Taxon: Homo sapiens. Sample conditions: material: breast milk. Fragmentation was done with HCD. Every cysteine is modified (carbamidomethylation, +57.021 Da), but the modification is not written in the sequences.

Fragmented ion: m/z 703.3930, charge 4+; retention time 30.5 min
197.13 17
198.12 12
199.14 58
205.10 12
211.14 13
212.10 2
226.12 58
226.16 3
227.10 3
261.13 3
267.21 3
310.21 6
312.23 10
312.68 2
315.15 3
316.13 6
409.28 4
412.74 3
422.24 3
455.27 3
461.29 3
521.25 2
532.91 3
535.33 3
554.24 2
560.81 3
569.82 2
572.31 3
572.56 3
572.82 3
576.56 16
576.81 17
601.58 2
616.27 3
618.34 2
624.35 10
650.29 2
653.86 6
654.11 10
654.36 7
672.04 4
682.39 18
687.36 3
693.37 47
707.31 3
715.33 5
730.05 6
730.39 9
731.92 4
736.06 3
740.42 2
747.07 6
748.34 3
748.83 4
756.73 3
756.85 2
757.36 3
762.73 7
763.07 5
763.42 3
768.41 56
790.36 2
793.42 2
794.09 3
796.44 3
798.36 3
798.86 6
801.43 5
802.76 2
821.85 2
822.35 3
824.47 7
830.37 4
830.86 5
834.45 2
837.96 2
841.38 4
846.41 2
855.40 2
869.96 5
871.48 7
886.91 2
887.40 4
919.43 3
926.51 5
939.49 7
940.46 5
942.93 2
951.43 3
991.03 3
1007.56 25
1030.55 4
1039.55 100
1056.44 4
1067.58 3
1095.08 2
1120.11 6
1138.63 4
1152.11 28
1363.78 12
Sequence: VVLPVPQPEIM(ox)EVPKAKDTVYTKGR
P(correct): 99%
Close rivals: nothing close
Molecular formula: C127H212N32O37S
Calculated mass: 2809.5412 Da
Precursor error: +0.6 ppm
Cleavages seen: 17 of 24
Taxon: Homo sapiens
Observed mass: 2809.543 Da
Annotated peaks: 1039.55 (y18^2+) | 199.14 (b2) | 226.12 (int PQ) | 768.41 (y20^3+) | 693.37 (y18^3+) | 1152.11 (y20^2+) | 1007.56 (y18-CH4SO^2+) | 682.39 (y12^2+) | 197.13 (int PV) | 211.14 (int LP) | 198.12 (int PQ-CO) | 1363.78 (y12) | 312.23 (b3) | 654.11 (y23^4+ M+1) | 624.35 (y5) | 654.36 (y23^4+ M+2) | 939.49 (y8) | 824.47 (y7) | 871.48 (y23^3+) | 653.86 (y23^4+) | 310.21 (int VLP) | 1120.11 (y20-CH4SO^2+) | 926.51 (y16^2+) | 715.33 (int PEIM(ox)EV) | 801.43 (y21^3+) | 869.96 (y15^2+) | 1138.63 (y10) | 1030.55 (y18-H2O^2+) | 731.92 (y13^2+) | 409.28 (b4) | 455.27 (y12^3+) | 796.44 (y14^2+) | 227.10 (int PE) | 1067.58 (y9) | 560.81 (y10-H2O^2+) | 616.27 (int PEIM(ox)E) | 991.03 (y17^2+) | 422.24 (int PVPQ) | 412.74 (y7^2+) | 226.16 (int PK) | 736.06 (y19^3+) | 261.13 (int IM(ox)) | 312.68 (y5^2+) | 569.82 (y10^2+) | 1095.08 (y19-NH3^2+)